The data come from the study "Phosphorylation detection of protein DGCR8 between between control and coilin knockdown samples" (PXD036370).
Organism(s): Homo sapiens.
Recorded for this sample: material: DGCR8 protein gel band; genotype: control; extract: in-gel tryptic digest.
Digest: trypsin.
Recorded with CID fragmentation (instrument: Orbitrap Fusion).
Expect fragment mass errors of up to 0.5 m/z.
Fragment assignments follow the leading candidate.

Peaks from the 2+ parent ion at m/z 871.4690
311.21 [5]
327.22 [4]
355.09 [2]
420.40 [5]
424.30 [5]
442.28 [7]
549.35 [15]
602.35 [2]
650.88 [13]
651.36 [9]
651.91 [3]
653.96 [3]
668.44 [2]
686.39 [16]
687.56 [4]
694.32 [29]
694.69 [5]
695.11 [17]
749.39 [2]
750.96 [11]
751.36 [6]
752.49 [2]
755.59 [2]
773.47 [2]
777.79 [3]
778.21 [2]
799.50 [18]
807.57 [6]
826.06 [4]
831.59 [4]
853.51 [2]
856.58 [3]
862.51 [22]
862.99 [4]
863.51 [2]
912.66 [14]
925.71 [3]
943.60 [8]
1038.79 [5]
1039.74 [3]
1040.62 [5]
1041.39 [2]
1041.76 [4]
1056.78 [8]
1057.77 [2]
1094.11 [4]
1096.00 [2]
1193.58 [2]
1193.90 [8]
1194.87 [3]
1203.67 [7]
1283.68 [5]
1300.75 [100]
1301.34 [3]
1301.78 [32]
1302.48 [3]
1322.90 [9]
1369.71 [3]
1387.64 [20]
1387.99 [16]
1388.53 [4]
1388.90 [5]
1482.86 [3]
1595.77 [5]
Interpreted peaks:
- a_4, 327.22
- y_3, 420.40
- b_5-H2O, 424.30
- b_5, 442.28
- y_4, 549.35
- y_9++, 602.35
- y_10++, 650.88
- y_5-H2O, 668.44
- y_5, 686.39
- y_5 iso1, 687.56
- y_11++, 694.32
- y_12++, 750.96
- y_6, 799.50
- y_13++, 807.57
- p-H2O++, 862.51
- y_7, 912.66
- b_9-H2O, 925.71
- b_9, 943.60
- b_10-H2O, 1038.79
- y_8, 1040.62
- b_10, 1056.78
- b_10 iso1, 1057.77
- b_11, 1193.90
- b_11 iso1, 1194.87
- y_9, 1203.67
- y_10-NH3, 1283.68
- y_10, 1300.75
- b_12, 1322.90
- y_11-H2O, 1369.71
- y_11, 1387.64
Top hit: AGLLSPYQILHEC[Carbamidomethyl]LK
How sure: very strong
Cleavages seen: 11 of 14; Protein: Microprocessor complex subunit DGCR8 (DGCR8, Q8WYQ5); Organism: Homo sapiens; Neutral mass: 1740.923 Da